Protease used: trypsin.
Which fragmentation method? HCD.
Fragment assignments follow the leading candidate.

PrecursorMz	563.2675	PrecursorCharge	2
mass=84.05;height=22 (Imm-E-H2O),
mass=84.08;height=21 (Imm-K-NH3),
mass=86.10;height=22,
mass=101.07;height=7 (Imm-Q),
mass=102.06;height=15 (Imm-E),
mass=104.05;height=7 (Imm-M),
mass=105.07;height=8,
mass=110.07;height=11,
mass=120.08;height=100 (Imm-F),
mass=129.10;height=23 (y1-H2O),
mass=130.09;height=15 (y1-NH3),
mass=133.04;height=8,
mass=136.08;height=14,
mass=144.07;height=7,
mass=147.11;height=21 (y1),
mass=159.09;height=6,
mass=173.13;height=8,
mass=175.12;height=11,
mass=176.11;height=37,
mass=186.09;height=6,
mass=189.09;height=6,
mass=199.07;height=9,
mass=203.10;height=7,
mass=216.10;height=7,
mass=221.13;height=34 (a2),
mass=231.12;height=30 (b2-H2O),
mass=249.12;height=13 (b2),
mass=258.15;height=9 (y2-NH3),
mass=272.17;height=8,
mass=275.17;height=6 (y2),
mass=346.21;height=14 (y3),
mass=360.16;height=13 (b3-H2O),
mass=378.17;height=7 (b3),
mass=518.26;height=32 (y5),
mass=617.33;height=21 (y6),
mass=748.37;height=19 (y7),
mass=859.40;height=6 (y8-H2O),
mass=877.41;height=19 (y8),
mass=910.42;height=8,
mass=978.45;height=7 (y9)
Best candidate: FTEMVGDAQK (very strong, 99%)
Explained intensity: 71%; Precursor neutral mass: 1124.520 Da; Stretches of unproven order: G6-D7